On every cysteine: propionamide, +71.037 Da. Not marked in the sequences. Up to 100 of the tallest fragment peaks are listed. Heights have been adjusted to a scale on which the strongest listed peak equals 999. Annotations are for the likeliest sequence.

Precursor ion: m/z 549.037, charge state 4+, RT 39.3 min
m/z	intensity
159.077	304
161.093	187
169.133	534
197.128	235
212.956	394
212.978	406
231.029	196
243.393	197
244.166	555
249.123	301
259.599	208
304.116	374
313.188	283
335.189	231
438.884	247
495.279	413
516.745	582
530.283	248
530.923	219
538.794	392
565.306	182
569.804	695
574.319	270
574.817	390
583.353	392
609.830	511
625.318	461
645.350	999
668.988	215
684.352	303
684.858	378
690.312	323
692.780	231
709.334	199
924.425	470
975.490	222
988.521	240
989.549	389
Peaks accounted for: y2 +PK at 244.166 | y5 +PNK at 583.353 | y9 at 989.549 | y9 2+ at 495.279 | y10 2+ +S at 538.794 | y11 2+ +A at 574.319 | y12 2+ +A at 609.830 | y13 2+ +A at 645.350 | b3 +TSD at 304.116 | b10 at 975.490 | y10-NH3 2+ at 530.283 | y11-H2O 2+ at 565.306 | b7-H2O at 690.312 | a2 at 161.093 | AS internal at 159.077 | PV-CO internal at 169.133 | PV internal at 197.128 | VAAA internal at 313.188
Top candidate: TSDIFGSPVAAASPTAHPNKPK [good]
PTMs: none
Formula: C97H153N27O31
Intensity explained: 51%
Source protein: Jupiter microtubule associated homolog 2 (JPT2, A0AAA9SSJ4)
Position in protein: 115-136
Taxon: Bos taurus
Observed mass: 2192.119 Da
Residues the ladder does not order: T1-D3, I4-V9, P14-H17, P18-K20, P21-K22

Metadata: The sample originates from Bos taurus. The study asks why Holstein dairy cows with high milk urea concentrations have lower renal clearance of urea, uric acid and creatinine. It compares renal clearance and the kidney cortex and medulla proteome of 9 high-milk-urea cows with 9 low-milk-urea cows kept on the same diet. Sample conditions: strain: German Holstein; material: kidney cortex and medulla; medium: total mixed ration, 15% crude protein. Peptides were generated by digestion with trypsin. Data were collected on Q Exactive HF.